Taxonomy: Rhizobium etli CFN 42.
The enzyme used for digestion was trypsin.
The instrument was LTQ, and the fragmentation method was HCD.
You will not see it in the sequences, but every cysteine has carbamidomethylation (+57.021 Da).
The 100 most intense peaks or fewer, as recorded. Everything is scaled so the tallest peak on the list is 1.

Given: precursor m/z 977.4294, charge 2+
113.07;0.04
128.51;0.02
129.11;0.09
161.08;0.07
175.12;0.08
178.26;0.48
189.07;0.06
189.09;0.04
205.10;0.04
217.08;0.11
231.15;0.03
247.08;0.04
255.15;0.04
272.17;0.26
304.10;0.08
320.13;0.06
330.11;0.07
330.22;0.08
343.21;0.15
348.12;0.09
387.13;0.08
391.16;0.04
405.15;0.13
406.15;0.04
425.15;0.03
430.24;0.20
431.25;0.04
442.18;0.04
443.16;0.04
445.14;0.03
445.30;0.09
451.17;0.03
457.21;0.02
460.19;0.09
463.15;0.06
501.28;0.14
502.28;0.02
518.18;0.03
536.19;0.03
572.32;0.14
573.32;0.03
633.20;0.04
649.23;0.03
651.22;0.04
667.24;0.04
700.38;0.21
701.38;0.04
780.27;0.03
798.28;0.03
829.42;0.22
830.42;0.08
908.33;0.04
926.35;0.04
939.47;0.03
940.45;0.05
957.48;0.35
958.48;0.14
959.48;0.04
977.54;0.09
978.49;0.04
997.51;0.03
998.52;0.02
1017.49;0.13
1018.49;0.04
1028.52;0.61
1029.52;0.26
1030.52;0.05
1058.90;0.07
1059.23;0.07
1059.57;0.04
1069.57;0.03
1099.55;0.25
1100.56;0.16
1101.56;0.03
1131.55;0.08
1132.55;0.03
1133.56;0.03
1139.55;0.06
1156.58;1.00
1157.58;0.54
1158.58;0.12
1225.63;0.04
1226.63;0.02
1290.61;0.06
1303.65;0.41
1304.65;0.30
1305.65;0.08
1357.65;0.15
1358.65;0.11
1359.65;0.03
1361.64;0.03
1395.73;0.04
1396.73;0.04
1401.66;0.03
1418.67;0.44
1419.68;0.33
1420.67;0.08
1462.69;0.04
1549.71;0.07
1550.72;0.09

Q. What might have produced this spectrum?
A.
  GMDTMDFGAAQEQAASAPR, very high

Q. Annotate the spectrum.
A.
ion	m/z
a2	161.08
y1	175.12
b2	189.07
DT-CO internal	189.09
FG internal	205.10
DT internal	217.08
MD internal	247.08
y2-NH3	255.15
y2	272.17
b3	304.10
DFG internal	320.13
MDT-H2O internal	330.11
y3	343.21
MDT internal	348.12
b4-H2O	387.13
DFGA internal	391.16
b4	405.15
b4 isotope	406.15
y4	430.24
y4 isotope	431.25
MDFG internal	451.17
AQEQ internal	457.21
DTMD internal	463.15
y5	501.28
y5 isotope	502.28
b5-H2O	518.18
b5	536.19
y6	572.32
y6 isotope	573.32
b6-H2O	633.20
b6	651.22
y7	700.38
y7 isotope	701.38
b7-H2O	780.27
b7	798.28
y8	829.42
y8 isotope	830.42
b9-H2O	908.33
b9	926.35
y9-H2O	939.47
y9-NH3	940.45
y9	957.48
y9 isotope	958.48
y9 2nd isotope	959.48
y10	1028.52
y10 isotope	1029.52
y10 2nd isotope	1030.52
y11	1099.55
y11 isotope	1100.56
y11 2nd isotope	1101.56
y12-NH3	1139.55
y12	1156.58
y12 isotope	1157.58
y12 2nd isotope	1158.58
y13	1303.65
y13 isotope	1304.65
y13 2nd isotope	1305.65
y14-NH3	1401.66
y14	1418.67
y14 isotope	1419.68
y14 2nd isotope	1420.67
y15	1549.71
y15 isotope	1550.72

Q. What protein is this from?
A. Monophenol monooxygenase protein (RHE_PD00076, Q8KIL0), residues 482 to 500.

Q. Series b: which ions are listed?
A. b2, b3, b4, b5, b6, b7 and b9.

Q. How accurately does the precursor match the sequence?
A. The calculated m/z is 977.4251, so the error is +4.4 ppm.